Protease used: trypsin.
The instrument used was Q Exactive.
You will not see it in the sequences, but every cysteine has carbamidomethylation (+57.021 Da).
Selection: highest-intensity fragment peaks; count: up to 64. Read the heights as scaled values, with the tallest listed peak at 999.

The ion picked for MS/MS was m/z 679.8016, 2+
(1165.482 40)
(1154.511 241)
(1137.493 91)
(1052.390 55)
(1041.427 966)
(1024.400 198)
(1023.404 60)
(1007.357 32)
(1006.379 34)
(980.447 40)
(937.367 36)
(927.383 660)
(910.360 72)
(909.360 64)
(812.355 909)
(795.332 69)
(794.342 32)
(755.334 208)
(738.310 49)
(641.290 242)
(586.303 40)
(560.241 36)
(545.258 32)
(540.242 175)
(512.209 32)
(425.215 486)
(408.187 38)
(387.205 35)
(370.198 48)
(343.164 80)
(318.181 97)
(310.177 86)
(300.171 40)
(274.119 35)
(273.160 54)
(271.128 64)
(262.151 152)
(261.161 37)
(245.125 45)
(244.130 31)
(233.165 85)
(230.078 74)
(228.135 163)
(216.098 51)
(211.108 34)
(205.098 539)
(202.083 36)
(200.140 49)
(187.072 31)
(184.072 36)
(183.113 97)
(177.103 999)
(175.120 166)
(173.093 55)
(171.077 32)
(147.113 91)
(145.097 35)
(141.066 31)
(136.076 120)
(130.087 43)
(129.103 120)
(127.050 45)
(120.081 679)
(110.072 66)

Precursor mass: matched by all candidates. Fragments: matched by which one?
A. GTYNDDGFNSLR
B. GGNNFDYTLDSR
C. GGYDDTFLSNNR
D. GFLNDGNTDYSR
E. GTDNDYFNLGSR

GFLNDGNTDYSR (D).

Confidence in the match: 99%
Peaks accounted for: y1 = 175.120, y2 = 262.151, y3 = 425.215, y4 = 540.242, y5 = 641.290, y6 = 755.334, y7 = 812.355, y8 = 927.383, y9 = 1041.427, y10 = 1154.511, b2 = 205.098, b3 = 318.181, y2-NH3 = 245.125, y3-NH3 = 408.187, y6-NH3 = 738.310, y7-H2O = 794.342, y7-NH3 = 795.332, y8-NH3 = 910.360, y9-NH3 = 1024.400, y9-H2O^2+ = 512.209, y10-NH3 = 1137.493, b3-H2O = 300.171, a2 = 177.103, int. LN-CO = 200.140, int. ND-CO = 202.083, int. NT = 216.098, int. LN = 228.135, int. ND = 230.078, int. FL-CO = 233.165, int. FL = 261.161, int. LND = 343.164, imm(F) = 120.081, imm(Y) = 136.076